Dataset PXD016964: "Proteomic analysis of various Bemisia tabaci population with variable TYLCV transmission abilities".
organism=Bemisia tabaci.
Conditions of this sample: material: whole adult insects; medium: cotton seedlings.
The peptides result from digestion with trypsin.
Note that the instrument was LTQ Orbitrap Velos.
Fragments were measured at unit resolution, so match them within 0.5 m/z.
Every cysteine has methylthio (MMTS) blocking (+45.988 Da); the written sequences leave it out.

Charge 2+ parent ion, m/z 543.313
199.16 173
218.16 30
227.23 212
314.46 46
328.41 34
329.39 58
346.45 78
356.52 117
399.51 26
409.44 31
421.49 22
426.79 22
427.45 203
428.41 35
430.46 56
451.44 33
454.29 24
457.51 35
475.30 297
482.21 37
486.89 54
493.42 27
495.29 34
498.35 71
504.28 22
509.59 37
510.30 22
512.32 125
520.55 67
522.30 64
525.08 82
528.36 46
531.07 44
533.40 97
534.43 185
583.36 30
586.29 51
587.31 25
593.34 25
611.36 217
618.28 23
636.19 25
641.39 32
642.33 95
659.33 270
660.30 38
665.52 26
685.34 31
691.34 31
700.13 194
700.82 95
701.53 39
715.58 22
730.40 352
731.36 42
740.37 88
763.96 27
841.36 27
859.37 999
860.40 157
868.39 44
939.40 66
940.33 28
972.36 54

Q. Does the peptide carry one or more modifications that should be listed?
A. No, none to report.

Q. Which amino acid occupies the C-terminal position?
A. K = lysine.

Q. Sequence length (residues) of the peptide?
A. Length: 10 residues.

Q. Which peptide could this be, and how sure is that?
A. ILEALAEQAK
Confidence in the match: 0.99
Also possible: none

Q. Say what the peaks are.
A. 218.16: y2 +AK; 475.30: y4 +EQ; 659.33: y6 +LA; 730.40: y7 +A; 859.37: y8 +E; 227.23: b2 +IL; 427.45: b4 +EA; 611.36: b6 +LA; 740.37: b7 +E; 868.39: b8 +Q; 939.40: b9 +A; 528.36: y5-H2O; 641.39: y6-H2O; 642.33: y6-NH3; 841.36: y8-H2O; 522.30: b5-H2O; 593.34: b6-H2O; 199.16: a2; 512.32: a5; 534.43: prec-H2O(2+); 428.41: b4 13C; 660.30: y6 13C; 731.36: y7 13C; 860.40: y8 13C; 940.33: b9 13C